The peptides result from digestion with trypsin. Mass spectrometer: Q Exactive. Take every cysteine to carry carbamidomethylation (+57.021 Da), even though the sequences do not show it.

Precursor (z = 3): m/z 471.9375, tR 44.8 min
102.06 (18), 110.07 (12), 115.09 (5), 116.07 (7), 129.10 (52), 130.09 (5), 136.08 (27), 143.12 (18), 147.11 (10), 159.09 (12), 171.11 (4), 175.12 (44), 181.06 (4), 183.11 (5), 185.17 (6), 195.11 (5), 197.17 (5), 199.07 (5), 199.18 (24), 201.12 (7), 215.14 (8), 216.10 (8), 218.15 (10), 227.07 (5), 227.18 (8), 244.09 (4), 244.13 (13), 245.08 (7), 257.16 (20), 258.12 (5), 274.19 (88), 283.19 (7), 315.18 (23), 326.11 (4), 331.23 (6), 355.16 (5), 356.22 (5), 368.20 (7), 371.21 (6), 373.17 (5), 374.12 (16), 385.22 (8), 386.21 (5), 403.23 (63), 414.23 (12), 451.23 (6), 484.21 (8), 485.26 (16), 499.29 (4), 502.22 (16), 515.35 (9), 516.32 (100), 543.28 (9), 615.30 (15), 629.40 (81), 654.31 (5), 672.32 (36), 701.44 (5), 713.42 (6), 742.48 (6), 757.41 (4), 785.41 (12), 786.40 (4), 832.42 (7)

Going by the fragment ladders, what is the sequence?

The precursor at m/z 471.9375 with charge 3+ has a neutral mass of 1412.791 Da.

y ions in order from the C-terminus, measured from water plus a proton (19.018):
y1 175.12: +156.10 = R
y2 274.19: +99.07 = V
y3 403.23: +129.04 = E
y4 516.32: +113.09 = L/I
y5 629.40: +113.08 = L/I
y6 742.48: +113.08 = L/I
Remaining mass between the last y ion and MH+: 671.32 = a gap of unknown composition

b series (read from the N-terminus; start 1.007, a proton):
b2 171.11: +170.10 = perhaps A + V, or G + L/I (order unknown)
b4 414.23: +243.12 = perhaps D + K, or G + W, or R + S (order unknown)
b5 543.28: +129.05 = E
b6 672.32: +129.04 = E
b7 785.41: +113.09 = L/I

Result: {170.10}{243.12}EELLLEVR, incomplete where a mass is shown. I and L are not distinguished.

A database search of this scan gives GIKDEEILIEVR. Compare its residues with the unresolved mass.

Gap 170.10 -> GI (170.106)
Gap 243.12 -> KD (243.122)
The whole peptide comes to 1412.787 Da, against 1412.791 measured.

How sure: 99%
Assigned peaks: y1 = 175.12 | y2 = 274.19 | y3 = 403.23 | y4 = 516.32 | y5 = 629.40 | y6 = 742.48 | b2 = 171.11 | b4 = 414.23 | b5 = 543.28 | b6 = 672.32 | b7 = 785.41 | y2-17 = 257.16 | y3-18 = 385.22 | y3-17 = 386.21 | y4-17 = 499.29 | b6-18 = 654.31 | a2 = 143.12 | a7 = 757.41 | internal IL-28 = 199.18 | internal DE-18 = 227.07 | internal IL = 227.18 | internal KD = 244.13 | internal DE = 245.08 | internal KDE-18 = 355.16 | internal EIL = 356.22 | internal KDE = 373.17 | internal DEE = 374.12 | internal EEIL = 485.26 | internal KDEE = 502.22 | E immonium = 102.06